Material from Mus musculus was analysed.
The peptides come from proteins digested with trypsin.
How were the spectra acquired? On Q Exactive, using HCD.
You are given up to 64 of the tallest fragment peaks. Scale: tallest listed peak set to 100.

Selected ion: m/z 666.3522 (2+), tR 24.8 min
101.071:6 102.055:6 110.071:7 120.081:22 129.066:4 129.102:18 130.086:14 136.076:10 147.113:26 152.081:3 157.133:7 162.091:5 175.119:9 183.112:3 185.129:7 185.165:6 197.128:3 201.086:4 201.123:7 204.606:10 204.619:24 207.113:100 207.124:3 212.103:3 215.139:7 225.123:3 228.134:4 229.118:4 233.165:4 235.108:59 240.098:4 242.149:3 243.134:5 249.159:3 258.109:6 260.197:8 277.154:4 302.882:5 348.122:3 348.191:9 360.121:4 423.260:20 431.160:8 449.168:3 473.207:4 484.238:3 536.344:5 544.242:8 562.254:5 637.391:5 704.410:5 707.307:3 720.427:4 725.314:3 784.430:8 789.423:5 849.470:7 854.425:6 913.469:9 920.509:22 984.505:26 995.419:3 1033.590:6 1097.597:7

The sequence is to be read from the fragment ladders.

The precursor's neutral mass is 1330.690 Da, given m/z 666.3522 and charge 2+.

y series, C-terminal end first, starting from the mass of water plus a proton (19.018):
y1 147.113: +128.095 = K
y2 260.197: +113.084 = L/I
y3 423.260: +163.063 = Y
y4 536.344: +113.084 = L/I
y5 637.391: +101.047 = T
y6 784.430: +147.039 = M(+15.99)
y7 913.469: +129.039 = E
y8 984.505: +71.036 = A
y9 1097.597: +113.092 = L/I
What is left from the last y ion to MH+: 234.10 = possibly A + Y, or F + S, or H + P

b series, read from the N-terminus, beginning at a proton (1.007):
b2 235.108: +234.101 = possibly A + Y, or F + S, or H + P
b3 348.191: +113.083 = L/I

What the steps support is [234.101 Da]LAEM(+15.99)TLYLK; they leave the rest open. Each L may be isoleucine.

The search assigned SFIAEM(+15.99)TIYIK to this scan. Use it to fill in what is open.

Gap 234.101 -> SF (234.100)
Total: 1330.684 Da calculated, 1330.690 Da from the precursor.

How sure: very strong
Fragment annotation: immonium E at 102.06; immonium F at 120.08; y1-H2O at 129.10; y1-NH3 at 130.09; immonium Y at 136.08; y1 at 147.11; internal IA-CO at 157.13; internal IA at 185.13; internal TI-H2O at 197.13; internal AE at 201.09; a2 at 207.11; internal TI at 215.14; b2 at 235.11; internal IY-CO at 249.16; y2 at 260.20; internal IY at 277.15; internal AEM(+15.99) at 348.12; b3 at 348.19; y3 at 423.26; internal AEM(+15.99)T at 449.17; y8-NH3++ at 484.24; y4 at 536.34; y5 at 637.39; y6-CH4SO at 720.43; y6 at 784.43; y7-CH4SO at 849.47; y7 at 913.47; y8-CH4SO at 920.51; y8 at 984.51; y9-CH4SO at 1033.59; y9 at 1097.60